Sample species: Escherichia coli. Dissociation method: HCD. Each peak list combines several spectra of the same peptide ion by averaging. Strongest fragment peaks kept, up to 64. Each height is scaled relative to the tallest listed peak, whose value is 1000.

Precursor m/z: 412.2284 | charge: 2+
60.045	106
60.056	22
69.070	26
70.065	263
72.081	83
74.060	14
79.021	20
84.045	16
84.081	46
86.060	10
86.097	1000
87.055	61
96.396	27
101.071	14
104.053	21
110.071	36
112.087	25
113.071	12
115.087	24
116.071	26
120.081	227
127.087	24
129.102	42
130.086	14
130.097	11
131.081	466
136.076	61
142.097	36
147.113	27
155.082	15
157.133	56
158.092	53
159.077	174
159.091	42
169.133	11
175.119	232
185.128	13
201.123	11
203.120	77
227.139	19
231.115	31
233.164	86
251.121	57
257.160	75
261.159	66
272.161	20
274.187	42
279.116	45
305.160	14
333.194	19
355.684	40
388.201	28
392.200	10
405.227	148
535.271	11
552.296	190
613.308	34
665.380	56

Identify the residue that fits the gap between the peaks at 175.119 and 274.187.
The two peaks differ by 99.068; this matches valine (V), residue mass 99.068.

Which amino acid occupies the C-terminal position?
R (arginine).

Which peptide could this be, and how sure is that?
SALFMVR (99%)

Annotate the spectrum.
60.05 is a1, 72.08 is immonium V, 86.10 is immonium L/I, 104.05 is immonium M, 112.09 is immonium R-NH3, 120.08 is immonium F, 131.08 is a2, 157.13 is int. AL-CO, 158.09 is y1-NH3, 159.08 is b2, 175.12 is y1, 185.13 is int. AL, 203.12 is int. MV-CO, 231.12 is int. MV, 233.16 is int. LF-CO, 251.12 is int. FM-CO, 257.16 is y2-NH3, 261.16 is int. LF, 272.16 is b3, 274.19 is y2, 279.12 is int. FM, 333.19 is y5^2, 388.20 is y3-NH3, 392.20 is int. LFM, 405.23 is y3, 535.27 is y4-NH3, 552.30 is y4, 665.38 is y5

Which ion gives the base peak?
It is immonium L/I at m/z 86.097: the immonium ion of leucine or isoleucine.

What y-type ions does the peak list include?
y1, y2, y3, y4 and y5.

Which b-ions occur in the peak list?
b2 and b3.

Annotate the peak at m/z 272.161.
The signal at m/z 272.161 corresponds to b3, namely the first 3 residues (SAL), charge 1+.